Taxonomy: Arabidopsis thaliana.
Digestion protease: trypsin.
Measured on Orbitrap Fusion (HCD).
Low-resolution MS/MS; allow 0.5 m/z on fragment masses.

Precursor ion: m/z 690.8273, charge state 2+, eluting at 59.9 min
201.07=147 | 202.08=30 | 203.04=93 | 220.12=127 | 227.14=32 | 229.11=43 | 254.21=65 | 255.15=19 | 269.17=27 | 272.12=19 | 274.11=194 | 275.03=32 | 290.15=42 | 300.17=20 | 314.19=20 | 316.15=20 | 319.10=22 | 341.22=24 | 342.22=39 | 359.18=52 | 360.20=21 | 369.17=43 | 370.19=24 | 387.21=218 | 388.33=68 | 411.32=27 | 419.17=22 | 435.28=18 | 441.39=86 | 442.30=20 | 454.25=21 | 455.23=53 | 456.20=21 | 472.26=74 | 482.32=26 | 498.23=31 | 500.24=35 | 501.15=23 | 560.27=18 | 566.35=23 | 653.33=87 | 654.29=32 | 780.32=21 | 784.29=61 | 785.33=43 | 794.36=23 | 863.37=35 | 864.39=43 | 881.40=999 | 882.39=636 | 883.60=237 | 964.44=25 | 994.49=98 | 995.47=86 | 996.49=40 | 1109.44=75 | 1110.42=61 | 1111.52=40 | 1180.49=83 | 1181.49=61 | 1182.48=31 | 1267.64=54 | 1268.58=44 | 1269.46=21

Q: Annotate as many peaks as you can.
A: 290.15: y2, 419.17: y3, 566.35: y4, 653.33: y5, 784.29: y6, 881.40: y7, 441.39: y7 2+, 994.49: y8, 1109.44: y9, 1180.49: y10, 1267.64: y11, 201.07: b2, 387.21: b4, 500.24: b5, 863.37: y7-H2O, 864.39: y7-NH3, 254.21: b3-H2O, 369.17: b4-H2O, 482.32: b5-H2O, 359.18: a4, 472.26: a5, 388.33: b4 isotope, 654.29: y5 isotope, 882.39: y7 isotope, 1110.42: y9 isotope, 1181.49: y10 isotope, 1268.58: y11 isotope

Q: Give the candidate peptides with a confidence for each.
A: {"LSADLPMSFEDR": 0.99}

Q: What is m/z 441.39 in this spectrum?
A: Peak at m/z 441.39, assigned y7 2+: the last 7 residues (PMSFEDR), charge 2+.

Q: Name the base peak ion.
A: m/z 881.40 is labelled y7, which refers to the last 7 residues (PMSFEDR), charge 1+.

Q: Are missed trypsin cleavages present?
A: Missed sites: 0.

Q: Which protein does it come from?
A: Magnesium-chelatase subunit ChlD, chloroplastic (CHLD, Q9SJE1), residues 284 to 295; it is shared, with other genes numbering 2.